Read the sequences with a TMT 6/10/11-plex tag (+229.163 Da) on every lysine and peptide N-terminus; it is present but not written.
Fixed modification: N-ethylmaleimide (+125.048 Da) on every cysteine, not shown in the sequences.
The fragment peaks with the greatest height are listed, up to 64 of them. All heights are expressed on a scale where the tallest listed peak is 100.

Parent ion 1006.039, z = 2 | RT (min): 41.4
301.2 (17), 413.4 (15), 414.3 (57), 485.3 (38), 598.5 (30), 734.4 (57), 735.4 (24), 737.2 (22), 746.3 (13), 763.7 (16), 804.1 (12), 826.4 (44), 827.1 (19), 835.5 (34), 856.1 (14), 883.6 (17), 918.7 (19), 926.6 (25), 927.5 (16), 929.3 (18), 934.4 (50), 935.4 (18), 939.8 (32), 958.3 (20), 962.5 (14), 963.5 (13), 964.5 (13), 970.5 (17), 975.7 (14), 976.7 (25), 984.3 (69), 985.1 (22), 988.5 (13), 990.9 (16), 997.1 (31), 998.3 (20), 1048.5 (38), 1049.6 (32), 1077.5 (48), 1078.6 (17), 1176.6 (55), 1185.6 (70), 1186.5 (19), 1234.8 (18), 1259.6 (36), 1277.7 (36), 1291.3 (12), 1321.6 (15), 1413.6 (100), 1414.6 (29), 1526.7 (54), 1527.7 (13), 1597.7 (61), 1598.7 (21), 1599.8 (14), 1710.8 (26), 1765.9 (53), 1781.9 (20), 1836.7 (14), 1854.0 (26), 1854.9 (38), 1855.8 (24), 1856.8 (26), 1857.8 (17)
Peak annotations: 1413.6: y11; 1185.6: y10; 1597.7: y13; 734.4: y6; 414.3: b2; 1176.6: b8; 1526.7: y12; 1765.9: b13; 934.4: y8; 1077.5: b7; 826.4: b5; 1048.5: y9; 485.3: b3; 1259.6: b9-H2O; 1277.7: b9; 835.5: y7; 997.1: precursor-H2O^2; 598.5: b4; 1414.6: y11 13C; 1710.8: y14; 735.4: y6 13C; 1598.7: y13 13C; 1186.5: y10 13C; 935.4: y8 13C; 883.6: b13^2; 301.2: b1; 1078.6: b7 13C; 856.1: y14^2; 963.5: b6; 1527.7: y12 13C
Ranked matches:
* AIALCHNVTPVYEAR: 99%
PTMs: only the fixed ones
Calculated mass: 2010.0560 Da
Share of listed intensity explained: 61%
Protein: Probable phospholipid-transporting ATPase IIB (Atp9b, P98195)
Protein's organism: Mus musculus
Observed mass: 2010.063 Da

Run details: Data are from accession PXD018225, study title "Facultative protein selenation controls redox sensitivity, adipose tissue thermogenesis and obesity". Source organism: Mus musculus. Peptides were generated by digestion with trypsin. Spectra from LTQ Orbitrap Velos, fragmentation method CID. MS2 resolution: low (0.5 m/z tolerance).